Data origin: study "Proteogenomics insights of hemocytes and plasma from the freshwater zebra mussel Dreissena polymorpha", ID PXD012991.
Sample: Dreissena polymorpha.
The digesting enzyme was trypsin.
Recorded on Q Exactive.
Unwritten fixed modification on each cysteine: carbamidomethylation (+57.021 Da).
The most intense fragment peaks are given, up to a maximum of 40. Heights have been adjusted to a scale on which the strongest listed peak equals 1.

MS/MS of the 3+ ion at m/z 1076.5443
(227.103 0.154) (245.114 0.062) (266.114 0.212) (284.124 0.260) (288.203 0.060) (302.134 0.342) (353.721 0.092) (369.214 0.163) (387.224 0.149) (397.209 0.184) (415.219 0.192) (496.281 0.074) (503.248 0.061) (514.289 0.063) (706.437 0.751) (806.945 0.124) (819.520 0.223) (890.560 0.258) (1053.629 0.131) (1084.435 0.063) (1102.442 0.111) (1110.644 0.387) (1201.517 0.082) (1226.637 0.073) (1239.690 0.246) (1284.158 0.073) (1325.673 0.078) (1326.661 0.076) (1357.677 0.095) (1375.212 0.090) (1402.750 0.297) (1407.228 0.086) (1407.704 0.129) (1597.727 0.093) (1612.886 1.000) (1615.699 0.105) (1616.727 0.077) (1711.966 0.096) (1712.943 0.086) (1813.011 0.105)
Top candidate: (+42.01)-TTGIVM(+15.99)DSGDGVSHTVPIYEGYALPHAILR - high
Chemical formula: C143H223N37O46S | Calculated monoisotopic mass: 3226.5969 Da | Mass error: +4.4 ppm | Explained intensity: 82% | Observed mass: 3226.611 Da
Labelled peaks: 227.103 = b2-H2O, 245.114 = b2, 284.124 = b3-H2O, 288.203 = y2, 302.134 = b3, 353.721 = y6²⁺, 387.224 = a4, 397.209 = b4-H2O, 415.219 = b4, 496.281 = b5-H2O, 503.248 = internal PIYE, 514.289 = b5, 706.437 = y6, 806.945 = y14²⁺, 819.520 = y7, 890.560 = y8, 1053.629 = y9, 1110.644 = y10, 1226.637 = y23²⁺, 1239.690 = y11, 1284.158 = y24²⁺, 1325.673 = y25-CH4SO²⁺, 1357.677 = y25²⁺, 1402.750 = y12, 1597.727 = b16-H2O, 1612.886 = y14, 1711.966 = y15, 1813.011 = y16